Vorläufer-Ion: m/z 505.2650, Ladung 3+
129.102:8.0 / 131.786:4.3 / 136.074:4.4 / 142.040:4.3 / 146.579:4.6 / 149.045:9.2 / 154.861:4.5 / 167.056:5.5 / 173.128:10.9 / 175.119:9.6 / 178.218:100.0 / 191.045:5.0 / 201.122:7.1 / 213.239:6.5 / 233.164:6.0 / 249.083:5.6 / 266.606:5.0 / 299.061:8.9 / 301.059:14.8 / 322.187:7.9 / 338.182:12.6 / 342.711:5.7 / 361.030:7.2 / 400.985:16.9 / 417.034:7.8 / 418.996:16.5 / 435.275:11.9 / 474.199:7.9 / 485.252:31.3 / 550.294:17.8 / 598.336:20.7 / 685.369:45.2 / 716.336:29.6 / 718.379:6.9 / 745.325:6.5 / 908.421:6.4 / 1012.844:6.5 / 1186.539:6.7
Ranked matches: {"K[+114.0429]PGGFDISLFYR": "99%"}
Molecular formula: C71H104N18O19
Error: +0.4 ppm
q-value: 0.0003
Source protein: X-ray repair cross-complementing protein 6 (XRCC6, P12956)
Protein positions: 207-218
Observed mass: 1512.773 Da
Residues the ladder does not order: K1-D6
Ions assigned:
175.119,y1
338.182,y2
485.252,y3
598.336,y4
685.369,y5
716.336,b6
322.187,b2-H2O
474.199,internal PGGFD
136.074,imm. Y

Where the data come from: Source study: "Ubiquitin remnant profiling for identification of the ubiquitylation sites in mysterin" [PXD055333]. The sample originates from Homo sapiens. Recorded for this sample: strain: HEK293T; material: cells; genotype: mysterin wild type overexpression; extract: K-ε-GG ubiquitin remnant peptide enrichment. The enzyme used for digestion was trypsin. Instrument and fragmentation method: Orbitrap Fusion Lumos, HCD.